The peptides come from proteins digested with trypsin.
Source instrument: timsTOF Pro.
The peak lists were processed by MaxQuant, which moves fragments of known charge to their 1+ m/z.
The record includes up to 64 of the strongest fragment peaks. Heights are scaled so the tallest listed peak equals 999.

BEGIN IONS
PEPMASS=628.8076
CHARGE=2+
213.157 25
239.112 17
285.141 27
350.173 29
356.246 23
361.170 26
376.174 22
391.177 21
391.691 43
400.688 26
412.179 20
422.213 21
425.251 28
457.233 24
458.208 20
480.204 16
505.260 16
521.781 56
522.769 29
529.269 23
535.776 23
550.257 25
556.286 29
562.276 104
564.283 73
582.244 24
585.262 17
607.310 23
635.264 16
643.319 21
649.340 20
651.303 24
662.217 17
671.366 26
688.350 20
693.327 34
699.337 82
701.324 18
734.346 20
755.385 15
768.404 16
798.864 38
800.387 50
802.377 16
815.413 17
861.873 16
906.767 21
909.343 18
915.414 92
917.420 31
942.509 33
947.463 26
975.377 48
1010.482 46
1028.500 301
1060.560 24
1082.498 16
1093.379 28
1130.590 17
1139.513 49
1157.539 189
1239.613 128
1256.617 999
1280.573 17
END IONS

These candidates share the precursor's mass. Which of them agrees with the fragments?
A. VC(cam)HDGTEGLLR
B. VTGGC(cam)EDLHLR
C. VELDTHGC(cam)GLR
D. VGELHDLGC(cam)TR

Candidate C. A count of matched b and y ions gives 2 for A, 2 for B, 11 for C and 4 for D.

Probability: 0.99
Peak identities:
precursor: 1256.617
y(9): 1028.500
y(10): 1157.539
y(5): 562.276
y(8): 915.414
y(6): 699.337
y(7): 800.387
y(9)-H2O: 1010.482
y(7)-H2O++: 391.691
y(6)++: 350.173
b(4): 457.233
y(8)++: 458.208
b(7)-H2O: 734.346
y(4): 505.260
b(10): 1082.498